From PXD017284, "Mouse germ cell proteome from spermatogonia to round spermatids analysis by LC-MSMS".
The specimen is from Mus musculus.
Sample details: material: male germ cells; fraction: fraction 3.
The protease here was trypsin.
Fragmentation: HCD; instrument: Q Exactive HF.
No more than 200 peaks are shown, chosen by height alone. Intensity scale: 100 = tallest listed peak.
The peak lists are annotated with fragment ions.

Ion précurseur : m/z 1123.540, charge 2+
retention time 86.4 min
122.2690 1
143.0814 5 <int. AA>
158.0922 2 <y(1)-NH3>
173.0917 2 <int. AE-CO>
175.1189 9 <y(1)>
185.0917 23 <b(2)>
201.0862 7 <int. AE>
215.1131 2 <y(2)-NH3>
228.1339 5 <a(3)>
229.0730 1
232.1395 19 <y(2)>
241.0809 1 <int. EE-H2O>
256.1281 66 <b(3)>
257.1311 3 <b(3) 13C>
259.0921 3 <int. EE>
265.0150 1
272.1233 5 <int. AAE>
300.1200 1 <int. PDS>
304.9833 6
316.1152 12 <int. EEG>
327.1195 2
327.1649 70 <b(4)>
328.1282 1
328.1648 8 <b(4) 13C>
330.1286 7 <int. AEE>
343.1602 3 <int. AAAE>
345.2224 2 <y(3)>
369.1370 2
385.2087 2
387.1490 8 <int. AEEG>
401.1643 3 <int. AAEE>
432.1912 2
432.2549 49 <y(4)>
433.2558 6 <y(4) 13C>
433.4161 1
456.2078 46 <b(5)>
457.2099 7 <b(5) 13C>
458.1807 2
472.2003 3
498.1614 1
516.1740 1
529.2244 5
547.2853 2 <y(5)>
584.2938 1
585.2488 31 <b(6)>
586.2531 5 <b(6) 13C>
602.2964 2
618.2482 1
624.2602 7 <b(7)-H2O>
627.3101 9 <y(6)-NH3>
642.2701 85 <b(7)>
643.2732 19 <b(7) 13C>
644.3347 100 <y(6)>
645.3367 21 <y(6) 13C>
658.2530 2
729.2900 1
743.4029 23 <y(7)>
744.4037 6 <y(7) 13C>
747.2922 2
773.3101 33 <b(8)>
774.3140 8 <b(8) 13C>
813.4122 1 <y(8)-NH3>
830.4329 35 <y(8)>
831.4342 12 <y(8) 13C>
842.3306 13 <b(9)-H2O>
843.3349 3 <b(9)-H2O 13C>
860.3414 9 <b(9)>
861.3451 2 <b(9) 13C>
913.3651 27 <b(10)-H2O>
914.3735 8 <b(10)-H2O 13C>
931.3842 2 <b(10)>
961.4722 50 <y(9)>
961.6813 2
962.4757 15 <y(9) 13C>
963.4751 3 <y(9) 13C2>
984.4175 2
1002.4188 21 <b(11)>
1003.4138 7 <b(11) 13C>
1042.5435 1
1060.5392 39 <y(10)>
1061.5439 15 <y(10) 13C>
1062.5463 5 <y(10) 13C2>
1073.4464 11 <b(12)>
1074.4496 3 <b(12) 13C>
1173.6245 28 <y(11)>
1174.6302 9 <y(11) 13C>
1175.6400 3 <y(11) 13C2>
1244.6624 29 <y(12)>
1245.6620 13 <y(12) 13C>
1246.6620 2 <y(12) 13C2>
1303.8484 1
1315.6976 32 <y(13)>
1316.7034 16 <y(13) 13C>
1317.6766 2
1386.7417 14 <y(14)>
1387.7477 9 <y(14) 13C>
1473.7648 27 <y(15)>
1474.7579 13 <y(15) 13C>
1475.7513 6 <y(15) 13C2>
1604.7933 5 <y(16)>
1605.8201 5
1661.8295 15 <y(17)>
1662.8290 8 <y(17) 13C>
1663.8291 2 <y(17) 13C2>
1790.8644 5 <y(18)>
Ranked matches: {"[+42.0106]-AAAAEEGMSAAALVMSVPDSIGR": "high, 99%"}
Elemental formula: C93H156N26O34S2; Share of listed intensity explained: 96%; Cleavages seen: 21 of 22; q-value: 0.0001; Species: Mus musculus; Precursor neutral mass: 2245.065 Da; Order not fixed by the main ion series: A1-A2